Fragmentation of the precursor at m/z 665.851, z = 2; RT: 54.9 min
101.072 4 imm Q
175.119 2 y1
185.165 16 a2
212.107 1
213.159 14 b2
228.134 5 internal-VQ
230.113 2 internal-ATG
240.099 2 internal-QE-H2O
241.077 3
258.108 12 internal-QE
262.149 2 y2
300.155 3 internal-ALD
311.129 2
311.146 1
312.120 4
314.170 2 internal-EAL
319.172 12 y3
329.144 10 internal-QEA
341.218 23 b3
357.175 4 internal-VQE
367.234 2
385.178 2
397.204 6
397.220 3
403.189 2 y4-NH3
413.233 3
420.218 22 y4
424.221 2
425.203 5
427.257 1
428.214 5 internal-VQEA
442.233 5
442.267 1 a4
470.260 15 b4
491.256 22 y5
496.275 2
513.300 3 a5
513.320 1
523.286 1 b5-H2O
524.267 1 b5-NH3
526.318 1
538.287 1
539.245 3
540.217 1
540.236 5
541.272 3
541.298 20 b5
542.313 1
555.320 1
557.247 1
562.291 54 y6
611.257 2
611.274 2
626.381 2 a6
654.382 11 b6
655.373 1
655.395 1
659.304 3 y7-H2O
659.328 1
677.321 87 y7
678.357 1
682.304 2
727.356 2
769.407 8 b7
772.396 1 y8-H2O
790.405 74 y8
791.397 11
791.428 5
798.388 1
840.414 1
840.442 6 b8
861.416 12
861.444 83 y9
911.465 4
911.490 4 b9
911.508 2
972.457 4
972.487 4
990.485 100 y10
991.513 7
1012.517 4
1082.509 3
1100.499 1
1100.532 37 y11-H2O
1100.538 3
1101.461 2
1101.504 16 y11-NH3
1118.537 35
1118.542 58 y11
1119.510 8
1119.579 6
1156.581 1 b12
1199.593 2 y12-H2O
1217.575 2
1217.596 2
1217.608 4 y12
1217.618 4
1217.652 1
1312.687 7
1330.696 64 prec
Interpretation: IVQEALDAATGSR (confidence 99%)
Formula: C55H95N17O21
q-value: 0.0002
Residues whose order the peaks leave open: none

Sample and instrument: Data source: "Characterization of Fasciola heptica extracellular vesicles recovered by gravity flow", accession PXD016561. The sample comes from Fasciola hepatica. Experimental condition: material: extracellular vesicles from excretory-secretory products; time: adult stage, 5 h culture; extract: gravity flow dialysis isolation. Proteins were cut into peptides with trypsin.